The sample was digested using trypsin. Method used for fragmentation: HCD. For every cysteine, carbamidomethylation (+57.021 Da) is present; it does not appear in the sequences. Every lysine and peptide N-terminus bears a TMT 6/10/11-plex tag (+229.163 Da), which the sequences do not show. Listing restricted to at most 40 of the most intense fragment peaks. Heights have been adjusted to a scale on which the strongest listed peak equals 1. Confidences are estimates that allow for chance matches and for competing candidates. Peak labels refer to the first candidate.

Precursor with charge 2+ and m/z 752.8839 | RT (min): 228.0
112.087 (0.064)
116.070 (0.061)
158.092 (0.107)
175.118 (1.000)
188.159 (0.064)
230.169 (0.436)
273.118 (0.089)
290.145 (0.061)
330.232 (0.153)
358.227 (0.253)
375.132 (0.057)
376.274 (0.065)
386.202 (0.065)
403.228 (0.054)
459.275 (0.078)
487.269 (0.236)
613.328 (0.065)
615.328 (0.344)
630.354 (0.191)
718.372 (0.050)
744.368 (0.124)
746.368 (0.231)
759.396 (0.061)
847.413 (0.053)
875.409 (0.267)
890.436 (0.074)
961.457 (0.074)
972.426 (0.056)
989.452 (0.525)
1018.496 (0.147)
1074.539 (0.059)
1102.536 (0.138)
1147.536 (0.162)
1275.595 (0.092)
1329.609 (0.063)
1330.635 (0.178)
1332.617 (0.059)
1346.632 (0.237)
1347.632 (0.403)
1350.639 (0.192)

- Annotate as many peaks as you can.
  175.118 y1 +R; 290.145 y2 +D; 403.228 y3 +L; 630.354 y5 +NI; 759.396 y6 +E; 890.436 y7 +M; 1018.496 y8 +Q; 1147.536 y9 +E; 358.227 b1 +Q; 487.269 b2 +E; 615.328 b3 +Q; 746.368 b4 +M; 875.409 b5 +E; 989.452 b6 +N; 1102.536 b7 +I; 1330.635 b9 +LD; 158.092 y1-NH3; 273.118 y2-NH3; 386.202 y3-NH3; 613.328 y5-NH3; 972.426 b6-NH3; 330.232 a1; 459.275 a2; 718.372 a4; 847.413 a5; 961.457 a6; 1074.539 a7; 744.368 prec-NH3++; 375.132 int MEN; 112.087 immonium R-NH3; 230.169 tag ion

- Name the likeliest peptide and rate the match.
  QEQMENILDR [0.99]

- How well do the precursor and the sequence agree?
  m/z (calc) = 752.8850; error = -1.5 ppm.

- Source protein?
  cGMP-dependent protein kinase (CPKG1, Q695H0), residues 433 to 442.